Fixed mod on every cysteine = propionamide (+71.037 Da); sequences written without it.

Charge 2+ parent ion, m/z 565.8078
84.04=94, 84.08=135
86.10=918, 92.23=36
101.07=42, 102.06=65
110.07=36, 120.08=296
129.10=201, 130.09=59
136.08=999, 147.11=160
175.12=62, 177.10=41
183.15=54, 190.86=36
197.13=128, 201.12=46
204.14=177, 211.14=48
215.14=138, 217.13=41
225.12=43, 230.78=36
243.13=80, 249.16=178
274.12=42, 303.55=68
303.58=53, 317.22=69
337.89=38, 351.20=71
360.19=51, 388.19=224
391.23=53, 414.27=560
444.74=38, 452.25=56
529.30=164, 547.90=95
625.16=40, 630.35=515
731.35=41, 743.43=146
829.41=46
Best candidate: [Gln->pyro-Glu]-QIYLTDPLGK
Certainty: firm, 99%
Competing matches: none close
PTMs: cyclisation to pyroglutamate on the N-terminus | Chemical formula: C53H83N11O16 | Error: -0.8 ppm | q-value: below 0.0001 | Protein's organism: Bos taurus | Precursor neutral mass: 1129.601 Da | Order not fixed by the main ion series: Q1-I2
Peak labels:
136.08 → Imm-Y
86.10 → Imm-L/I
414.27 → y4
630.35 → y6
388.19 → b3
129.10 → y1-H2O
204.14 → y2
529.30 → y5
147.11 → y1
743.43 → y7
215.14 → internal LT
84.08 → Imm-K-NH3
197.13 → a2
84.04 → a1
317.22 → y3
130.09 → y1-NH3
183.15 → internal PL-CO
360.19 → a3
211.14 → internal PL
225.12 → b2
101.07 → Imm-Q
444.74 → y8-H2O++

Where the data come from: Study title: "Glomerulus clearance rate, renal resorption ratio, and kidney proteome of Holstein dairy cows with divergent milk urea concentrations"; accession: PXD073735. This one is from Bos taurus. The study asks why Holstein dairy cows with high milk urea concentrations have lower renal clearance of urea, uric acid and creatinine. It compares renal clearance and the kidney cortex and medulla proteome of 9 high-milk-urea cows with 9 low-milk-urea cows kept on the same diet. Recorded for this sample: strain: German Holstein; material: kidney cortex and medulla; medium: total mixed ration, 15% crude protein. Protease used: trypsin. Instrument of acquisition: Q Exactive HF.